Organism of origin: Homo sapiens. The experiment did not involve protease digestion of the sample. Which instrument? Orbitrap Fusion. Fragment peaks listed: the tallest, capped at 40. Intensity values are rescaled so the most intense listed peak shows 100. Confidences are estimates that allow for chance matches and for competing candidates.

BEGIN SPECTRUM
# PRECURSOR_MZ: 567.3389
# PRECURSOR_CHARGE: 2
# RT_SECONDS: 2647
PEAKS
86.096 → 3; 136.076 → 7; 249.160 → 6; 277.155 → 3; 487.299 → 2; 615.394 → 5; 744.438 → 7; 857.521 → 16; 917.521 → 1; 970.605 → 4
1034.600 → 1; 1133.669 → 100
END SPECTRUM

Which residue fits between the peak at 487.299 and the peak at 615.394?
Measured gap 128.095 versus residue mass 128.095: a match to lysine (K).

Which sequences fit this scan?
YLLEKNRVV 99%

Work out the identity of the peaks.
immonium L/I = 86.10, immonium Y = 136.08, a2+ = 249.16, b2+ = 277.16, y4+ = 487.30, y5+ = 615.39, y6+ = 744.44, y7+ = 857.52, b7+ = 917.52, y8+ = 970.61, parent+ = 1133.67

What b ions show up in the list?
b2 and b7.